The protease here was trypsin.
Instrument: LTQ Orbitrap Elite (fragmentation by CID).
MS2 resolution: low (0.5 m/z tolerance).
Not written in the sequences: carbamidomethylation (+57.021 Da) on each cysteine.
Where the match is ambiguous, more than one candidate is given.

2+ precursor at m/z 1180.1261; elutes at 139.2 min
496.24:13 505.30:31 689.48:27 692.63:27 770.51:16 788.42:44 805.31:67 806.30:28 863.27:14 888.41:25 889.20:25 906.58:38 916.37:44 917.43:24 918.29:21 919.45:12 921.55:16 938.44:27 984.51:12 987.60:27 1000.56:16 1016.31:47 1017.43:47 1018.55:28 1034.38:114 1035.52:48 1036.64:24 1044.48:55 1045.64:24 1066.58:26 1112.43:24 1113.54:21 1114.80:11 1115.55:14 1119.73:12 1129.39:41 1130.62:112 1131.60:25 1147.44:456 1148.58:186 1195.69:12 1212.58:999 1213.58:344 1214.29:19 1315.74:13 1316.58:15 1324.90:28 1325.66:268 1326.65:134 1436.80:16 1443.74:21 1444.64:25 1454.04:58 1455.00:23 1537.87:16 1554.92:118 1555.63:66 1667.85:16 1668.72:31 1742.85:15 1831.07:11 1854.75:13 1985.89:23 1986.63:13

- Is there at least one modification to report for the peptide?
  Negative.

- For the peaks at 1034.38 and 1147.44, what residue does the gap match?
  With a residue mass of 113.08, leucine or isoleucine (L/I) matches the gap of 113.06.

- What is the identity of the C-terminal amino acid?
  Residue: lysine (K).

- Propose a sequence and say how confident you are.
  #1 ANVDEYITQLPAGANLALMVQK | secure, 99%

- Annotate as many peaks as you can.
  y4 at 505.30, y6 at 689.48, b7 at 805.31, b7+i at 806.30, b8-H2O at 888.41, y8 at 916.37, y8+i at 917.43, y9 at 987.60, b9-H2O at 1016.31, b9-NH3 at 1017.43, b9-NH3+i at 1018.55, b9 at 1034.38, b9+i at 1035.52, y10 at 1044.48, y10+i at 1045.64, b10-H2O at 1129.39, b10-NH3 at 1130.62, b10-NH3+i at 1131.60, b10 at 1147.44, b10+i at 1148.58, y12 at 1212.58, y12+i at 1213.58, y13 at 1325.66, y13+i at 1326.65, b14 at 1443.74, y15 at 1554.92, b19 at 1985.89

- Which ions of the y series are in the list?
  y4, y6, y8, y9, y10, y12, y13 and y15.

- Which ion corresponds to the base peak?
  m/z 1212.58 corresponds to y12, i.e. the last 12 residues (PAGANLALMVQK), charge 1+.